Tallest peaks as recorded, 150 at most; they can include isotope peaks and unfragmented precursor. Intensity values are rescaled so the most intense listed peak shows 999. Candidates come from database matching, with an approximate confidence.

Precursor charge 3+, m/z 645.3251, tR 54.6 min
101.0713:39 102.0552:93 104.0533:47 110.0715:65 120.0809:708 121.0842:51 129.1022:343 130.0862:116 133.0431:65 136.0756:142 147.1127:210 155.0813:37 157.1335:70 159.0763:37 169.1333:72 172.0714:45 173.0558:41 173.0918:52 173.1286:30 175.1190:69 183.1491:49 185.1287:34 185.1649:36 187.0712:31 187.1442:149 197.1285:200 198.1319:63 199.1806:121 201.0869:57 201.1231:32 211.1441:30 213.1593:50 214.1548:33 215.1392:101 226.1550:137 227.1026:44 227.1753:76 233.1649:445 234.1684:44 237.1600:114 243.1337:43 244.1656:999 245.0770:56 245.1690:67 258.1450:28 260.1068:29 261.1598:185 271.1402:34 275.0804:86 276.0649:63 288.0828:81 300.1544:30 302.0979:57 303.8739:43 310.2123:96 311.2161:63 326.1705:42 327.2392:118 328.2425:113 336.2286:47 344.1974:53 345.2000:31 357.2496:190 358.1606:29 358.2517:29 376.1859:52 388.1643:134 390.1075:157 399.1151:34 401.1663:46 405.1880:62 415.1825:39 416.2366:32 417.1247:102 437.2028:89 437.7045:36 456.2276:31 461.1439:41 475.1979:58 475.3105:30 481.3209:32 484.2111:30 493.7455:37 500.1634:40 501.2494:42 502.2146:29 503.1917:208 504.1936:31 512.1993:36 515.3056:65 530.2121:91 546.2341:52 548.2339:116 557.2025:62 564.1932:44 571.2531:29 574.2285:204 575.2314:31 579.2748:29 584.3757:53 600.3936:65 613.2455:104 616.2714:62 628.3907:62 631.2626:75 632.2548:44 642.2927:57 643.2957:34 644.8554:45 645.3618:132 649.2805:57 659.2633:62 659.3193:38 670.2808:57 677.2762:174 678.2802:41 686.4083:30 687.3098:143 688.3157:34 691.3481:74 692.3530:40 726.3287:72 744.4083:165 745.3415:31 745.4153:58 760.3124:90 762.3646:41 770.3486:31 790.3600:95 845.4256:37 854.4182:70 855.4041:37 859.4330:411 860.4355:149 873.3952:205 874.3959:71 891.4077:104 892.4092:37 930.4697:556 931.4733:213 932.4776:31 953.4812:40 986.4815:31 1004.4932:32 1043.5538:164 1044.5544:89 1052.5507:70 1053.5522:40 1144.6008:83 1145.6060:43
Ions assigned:
147.1127 y1 +K
244.1656 y2 +P
357.2496 y3 +L
584.3757 y5 +NL
744.4083 y6 +C(+57.02)
859.4330 y7 +D
930.4697 y8 +A
1043.5538 y9 +L
1144.6008 y10 +T
261.1598 b2 +FL
376.1859 b3 +D
548.2339 b5 +GD
677.2762 b6 +E
790.3600 b7 +L
891.4077 b8 +T
1004.4932 b9 +L
129.1022 y1-H2O
130.0862 y1-NH3
226.1550 y2-H2O
659.2633 b6-H2O
873.3952 b8-H2O
986.4815 b9-H2O
233.1649 a2
649.2805 a6
762.3646 a7
157.1335 internal LA-CO
159.0763 internal AD-CO
173.0558 internal DG
183.1491 internal LP-CO
185.1287 internal LA
187.0712 internal AD
187.1442 internal LT-CO
197.1285 internal LT-H2O
199.1806 internal LL-CO
211.1441 internal LP
215.1392 internal LT
227.1753 internal LL
243.1337 internal EL
245.0770 internal DE
275.0804 internal C(+57.02)N
276.0649 internal DC(+57.02)
288.0828 internal DGD
300.1544 internal LAD
302.0979 internal GDE
358.1606 internal DEL
388.1643 internal C(+57.02)NL
390.1075 internal DC(+57.02)N
401.1663 internal LDGD
415.1825 internal GDEL
417.1247 internal DGDE
461.1439 internal ADC(+57.02)N
501.2494 internal C(+57.02)NLL
503.1917 internal DC(+57.02)NL
102.0552 immonium E
120.0809 immonium F
133.0431 immonium C(cam)
121.0842 immonium F 13C
198.1319 internal LT-H2O 13C
234.1684 a2 13C
245.1690 y2 13C
358.2517 y3 13C
504.1936 internal DC(+57.02)NL 13C
678.2802 b6 13C
745.4153 y6 13C
860.4355 y7 13C
874.3959 b8-H2O 13C
892.4092 b8 13C
931.4733 y8 13C
932.4776 y8 13C2
1044.5544 y9 13C
1145.6060 y10 13C
Candidate sequences:
  FLDGDELTLADC(+57.02)NLLPK [very strong]
PTMs: carbamidomethylation on C12
Formula: C85H136N20O29S
Calculated monoisotopic mass: 1932.9503 Da
Bond coverage: 13 of 16
Residues whose order the peaks leave open: F1-L2, G4-D5, N13-L14

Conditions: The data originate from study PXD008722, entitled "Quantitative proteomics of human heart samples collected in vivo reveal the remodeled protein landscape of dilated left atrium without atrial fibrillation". The sample was prepared from Homo sapiens. Experimental condition: material: right atrium biopsy; clinical group: mitral valve regurgitation; fraction: 7. The digesting enzyme was trypsin. Tandem mass spectra were obtained on Q Exactive by means of HCD fragmentation.